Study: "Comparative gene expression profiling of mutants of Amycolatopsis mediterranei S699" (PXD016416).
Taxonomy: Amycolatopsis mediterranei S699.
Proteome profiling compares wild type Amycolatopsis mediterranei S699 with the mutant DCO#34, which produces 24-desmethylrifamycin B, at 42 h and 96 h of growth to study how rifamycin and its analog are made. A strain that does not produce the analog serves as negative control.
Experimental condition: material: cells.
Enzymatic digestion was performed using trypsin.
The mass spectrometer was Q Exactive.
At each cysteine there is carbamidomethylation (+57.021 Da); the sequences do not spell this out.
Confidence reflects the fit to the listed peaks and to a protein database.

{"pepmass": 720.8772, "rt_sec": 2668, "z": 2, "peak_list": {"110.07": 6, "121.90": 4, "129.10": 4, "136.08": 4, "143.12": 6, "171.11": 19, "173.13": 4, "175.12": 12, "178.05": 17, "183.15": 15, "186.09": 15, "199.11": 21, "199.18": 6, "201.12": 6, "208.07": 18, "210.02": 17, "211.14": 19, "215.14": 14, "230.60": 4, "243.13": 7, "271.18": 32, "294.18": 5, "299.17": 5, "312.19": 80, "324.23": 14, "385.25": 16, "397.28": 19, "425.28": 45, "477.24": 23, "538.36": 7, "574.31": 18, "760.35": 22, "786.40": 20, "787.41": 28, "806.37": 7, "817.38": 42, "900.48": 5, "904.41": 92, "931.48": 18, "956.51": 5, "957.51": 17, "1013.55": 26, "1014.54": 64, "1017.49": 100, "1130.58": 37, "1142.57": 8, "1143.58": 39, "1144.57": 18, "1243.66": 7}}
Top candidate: AGGLEGGITNGEPLR
Confidence: 0.90
Chemical formula: C60H101N19O22; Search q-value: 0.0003; Organism: Amycolatopsis mediterranei; Residues whose order the peaks leave open: A1-G3, G7-I8, T9-E12, P13-L14
Peak annotations: y1 +R = 175.12; y3 +PL = 385.25; y7 = 786.40; y9 +GI = 956.51; y10 +G = 1013.55; y11 +E = 1142.57; b3 +AGG = 186.09; b4 +L = 299.17; y2-17 = 271.18
Further peaks fit a co-eluting peptide: TPLIISGPADQSSR, charge 2, m/z 721.38; its peaks: b2 = 199.11; b3 = 312.19; b4 = 425.28; y4 = 477.24; b5 = 538.36; y7 = 760.35; y8 = 817.38; y9 = 904.41; y10 = 1017.49; y11 = 1130.58; y12 = 1243.66